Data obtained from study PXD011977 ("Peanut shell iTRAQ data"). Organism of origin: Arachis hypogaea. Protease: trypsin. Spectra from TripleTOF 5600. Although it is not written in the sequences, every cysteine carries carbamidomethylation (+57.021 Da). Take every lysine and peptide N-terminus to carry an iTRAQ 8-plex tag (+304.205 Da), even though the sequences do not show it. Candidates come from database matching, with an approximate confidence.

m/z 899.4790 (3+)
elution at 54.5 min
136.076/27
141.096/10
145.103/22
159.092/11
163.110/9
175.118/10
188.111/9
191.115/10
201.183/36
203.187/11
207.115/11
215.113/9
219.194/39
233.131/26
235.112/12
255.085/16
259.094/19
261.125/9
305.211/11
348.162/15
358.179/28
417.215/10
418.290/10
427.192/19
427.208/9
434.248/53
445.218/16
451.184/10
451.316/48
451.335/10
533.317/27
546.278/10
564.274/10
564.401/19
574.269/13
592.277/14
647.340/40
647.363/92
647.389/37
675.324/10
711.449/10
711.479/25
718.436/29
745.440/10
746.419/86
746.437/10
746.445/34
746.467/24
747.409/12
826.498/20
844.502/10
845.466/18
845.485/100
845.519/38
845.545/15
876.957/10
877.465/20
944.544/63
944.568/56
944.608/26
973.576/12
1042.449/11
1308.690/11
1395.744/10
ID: EVNVVVPPYSFTSFDFLK, 0.99
Modified residues: only the fixed ones; Formula: C115[13C]14H194N26[15N]2O34; Theoretical neutral mass: 2695.4723 Da; Precursor mass error: -21.2 ppm; Backbone bonds with an ion: 13 of 17; Stretches of unproven order: P7-Y9, F11-S13
Ion assignments:
136.076/27 = Y immonium
141.096/10 = n/a
145.103/22 = n/a
159.092/11 = n/a
163.110/9 = n/a
175.118/10 = n/a
188.111/9 = n/a
191.115/10 = n/a
201.183/36 = n/a
203.187/11 = n/a
207.115/11 = n/a
215.113/9 = n/a
219.194/39 = n/a
233.131/26 = n/a
235.112/12 = n/a
255.085/16 = n/a
259.094/19 = n/a
261.125/9 = n/a
305.211/11 = tag ion
348.162/15 = n/a
358.179/28 = internal PPY
417.215/10 = n/a
418.290/10 = n/a
427.192/19 = n/a
427.208/9 = n/a
434.248/53 = b1
445.218/16 = n/a
451.184/10 = internal TSFD
451.316/48 = y1
451.335/10 = n/a
533.317/27 = b2
546.278/10 = n/a
564.274/10 = n/a
564.401/19 = y2
574.269/13 = n/a
592.277/14 = internal PPYSF
647.340/40 = n/a
647.363/92 = b3
647.389/37 = n/a
675.324/10 = n/a
711.449/10 = n/a
711.479/25 = y3
718.436/29 = a4
745.440/10 = n/a
746.419/86 = n/a
746.437/10 = b4
746.445/34 = n/a
746.467/24 = n/a
747.409/12 = n/a
826.498/20 = y4
844.502/10 = n/a
845.466/18 = n/a
845.485/100 = n/a
845.519/38 = b5
845.545/15 = n/a
876.957/10 = y12 2+
877.465/20 = n/a
944.544/63 = n/a
944.568/56 = b6
944.608/26 = n/a
973.576/12 = y5
1042.449/11 = n/a
1308.690/11 = y8
1395.744/10 = y9